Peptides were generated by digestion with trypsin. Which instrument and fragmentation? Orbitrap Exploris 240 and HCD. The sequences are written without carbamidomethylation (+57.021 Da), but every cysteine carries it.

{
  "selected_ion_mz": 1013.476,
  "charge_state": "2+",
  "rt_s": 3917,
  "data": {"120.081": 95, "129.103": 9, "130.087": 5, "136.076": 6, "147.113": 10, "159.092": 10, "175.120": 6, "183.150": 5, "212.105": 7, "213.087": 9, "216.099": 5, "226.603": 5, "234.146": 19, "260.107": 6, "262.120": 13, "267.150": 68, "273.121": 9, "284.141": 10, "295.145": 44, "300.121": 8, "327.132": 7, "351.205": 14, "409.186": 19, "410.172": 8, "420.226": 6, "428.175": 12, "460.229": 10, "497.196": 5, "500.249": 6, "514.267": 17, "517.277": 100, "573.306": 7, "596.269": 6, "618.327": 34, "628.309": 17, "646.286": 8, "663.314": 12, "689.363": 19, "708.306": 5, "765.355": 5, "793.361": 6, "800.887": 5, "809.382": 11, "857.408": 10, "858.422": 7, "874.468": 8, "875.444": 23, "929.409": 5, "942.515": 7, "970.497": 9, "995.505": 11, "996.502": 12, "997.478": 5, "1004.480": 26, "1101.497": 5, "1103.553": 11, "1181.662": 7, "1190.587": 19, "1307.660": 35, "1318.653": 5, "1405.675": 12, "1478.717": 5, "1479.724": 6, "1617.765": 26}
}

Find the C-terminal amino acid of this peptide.
K, that is, lysine.

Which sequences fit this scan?
FFNPDSQSVEWATPWSK [high]

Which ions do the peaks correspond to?
120.081: imm. F, 129.103: y(1)-18, 130.087: y(1)-17, 147.113: y(1), 159.092: imm. W, 212.105: internal NP, 213.087: internal PD, 216.099: internal SQ, 234.146: y(2), 262.120: internal FN, 267.150: a(2), 284.141: internal PW, 295.145: b(2), 300.121: internal PDS, 327.132: internal NPD, 409.186: b(3), 420.226: y(3), 500.249: y(4)-17, 517.277: y(4), 618.327: y(5), 689.363: y(6), 708.306: b(6), 809.382: y(14)^2, 857.408: y(15)-18^2, 858.422: y(7)-17, 875.444: y(7), 1004.480: y(8), 1103.553: y(9), 1190.587: y(10), 1318.653: y(11), 1405.675: y(12), 1617.765: y(14)